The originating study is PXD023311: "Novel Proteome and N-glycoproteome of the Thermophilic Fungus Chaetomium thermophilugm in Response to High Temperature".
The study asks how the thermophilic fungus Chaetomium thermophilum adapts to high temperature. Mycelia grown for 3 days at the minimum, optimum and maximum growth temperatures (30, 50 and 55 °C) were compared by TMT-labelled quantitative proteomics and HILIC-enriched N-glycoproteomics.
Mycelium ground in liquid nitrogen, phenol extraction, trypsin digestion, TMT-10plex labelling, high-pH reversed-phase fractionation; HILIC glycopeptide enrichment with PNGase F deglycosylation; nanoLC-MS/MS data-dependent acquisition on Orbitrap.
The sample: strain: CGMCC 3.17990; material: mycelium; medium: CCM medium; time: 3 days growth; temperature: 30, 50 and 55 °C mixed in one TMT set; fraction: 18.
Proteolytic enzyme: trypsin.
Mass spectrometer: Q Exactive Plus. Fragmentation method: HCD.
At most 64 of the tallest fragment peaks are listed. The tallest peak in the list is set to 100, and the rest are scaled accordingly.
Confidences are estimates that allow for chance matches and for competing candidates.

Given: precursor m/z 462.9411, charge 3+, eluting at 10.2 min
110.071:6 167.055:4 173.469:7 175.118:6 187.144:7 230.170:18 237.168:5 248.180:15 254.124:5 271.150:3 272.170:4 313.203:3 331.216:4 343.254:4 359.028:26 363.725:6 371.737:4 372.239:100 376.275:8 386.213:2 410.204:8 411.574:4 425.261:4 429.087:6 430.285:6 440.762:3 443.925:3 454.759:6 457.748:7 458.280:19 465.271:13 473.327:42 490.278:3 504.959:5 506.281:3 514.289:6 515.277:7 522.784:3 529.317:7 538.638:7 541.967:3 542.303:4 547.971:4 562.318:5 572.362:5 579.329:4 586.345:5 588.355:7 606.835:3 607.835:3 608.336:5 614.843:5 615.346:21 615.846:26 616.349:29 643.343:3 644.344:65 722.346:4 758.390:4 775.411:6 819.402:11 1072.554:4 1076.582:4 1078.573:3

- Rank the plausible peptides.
  (+229.16)-LDADNRPK(+229.16) (0.99)

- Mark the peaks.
  tag ion (230.170), y2++ (237.168), internal NR (271.150), b1 (343.254), y4-NH3++ (363.725), y4++ (372.239), y1 (376.275), a2 (430.285), b6++ (457.748), b2 (458.280), y6++ (465.271), y2 (473.327), y7++ (522.784), b3 (529.317), a4 (616.349), b4 (644.344), b5 (758.390)

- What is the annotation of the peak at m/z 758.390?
  m/z 758.390 is assigned as b5, that is, the first 5 residues (LDADN), charge 1+.

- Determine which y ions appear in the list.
  y1, y2, y4, y6 and y7.

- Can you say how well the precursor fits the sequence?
  Theoretical m/z = 462.9417, thus error = -1.3 ppm.

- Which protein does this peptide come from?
  Putative oxysterol-binding protein (CTHT_0014900, G0S1U9, Chaetomium thermophilum), residues 838 to 845.